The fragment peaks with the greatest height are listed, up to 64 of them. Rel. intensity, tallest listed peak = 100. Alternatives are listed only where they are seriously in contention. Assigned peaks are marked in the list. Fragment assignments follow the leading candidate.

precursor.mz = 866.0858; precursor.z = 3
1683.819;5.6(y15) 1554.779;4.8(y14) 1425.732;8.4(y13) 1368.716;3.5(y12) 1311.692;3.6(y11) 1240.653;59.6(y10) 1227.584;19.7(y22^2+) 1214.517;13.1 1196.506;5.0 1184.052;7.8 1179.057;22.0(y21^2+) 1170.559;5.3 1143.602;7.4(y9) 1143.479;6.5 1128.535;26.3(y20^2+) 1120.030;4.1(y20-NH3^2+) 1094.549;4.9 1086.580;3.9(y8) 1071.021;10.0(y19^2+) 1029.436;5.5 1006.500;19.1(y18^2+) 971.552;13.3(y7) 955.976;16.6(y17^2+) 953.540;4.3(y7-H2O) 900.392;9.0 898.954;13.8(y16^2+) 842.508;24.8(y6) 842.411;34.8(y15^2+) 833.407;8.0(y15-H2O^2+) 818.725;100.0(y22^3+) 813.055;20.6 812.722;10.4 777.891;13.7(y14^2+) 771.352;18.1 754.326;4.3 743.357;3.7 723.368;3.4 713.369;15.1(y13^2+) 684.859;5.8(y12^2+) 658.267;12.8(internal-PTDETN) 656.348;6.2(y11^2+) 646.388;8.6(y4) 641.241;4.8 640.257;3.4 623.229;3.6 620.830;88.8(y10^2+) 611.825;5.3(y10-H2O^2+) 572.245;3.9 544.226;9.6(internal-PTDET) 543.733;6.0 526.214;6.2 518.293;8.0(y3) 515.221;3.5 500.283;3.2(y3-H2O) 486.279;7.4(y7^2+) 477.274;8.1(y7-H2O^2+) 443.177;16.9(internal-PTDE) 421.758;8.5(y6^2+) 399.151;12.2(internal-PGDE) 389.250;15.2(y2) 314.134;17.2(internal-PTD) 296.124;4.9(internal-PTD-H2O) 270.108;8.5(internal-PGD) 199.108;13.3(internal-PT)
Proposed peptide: AAPTDETNIEEGGAPGDEPVKEK(+114.04)K
Chance of being right: 90%
Other contenders: AAPTDETNIEEGGAPGDEPVKEKK(+114.04), 10%
These differ only in where the modification sits.
Mods: a diglycine remnant of ubiquitin on K23
Elemental formula: C108H174N30O44
Error: +2.1 ppm
Explained intensity: 82%
Bond coverage: 20 of 23
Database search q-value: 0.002
From protein: Caveolin-1 (cav-1, Q94051)
Position in protein: 52-75

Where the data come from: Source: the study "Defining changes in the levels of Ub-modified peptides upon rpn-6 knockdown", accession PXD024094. Organism: Caenorhabditis elegans. Sample details: material: whole worms; genotype: wild type; time: day 5 of adulthood; extract: diGly (K-ε-GG) peptide enrichment; treatment: rpn-6 RNAi. Cleaved with trypsin. These are HCD spectra acquired on Q Exactive HF.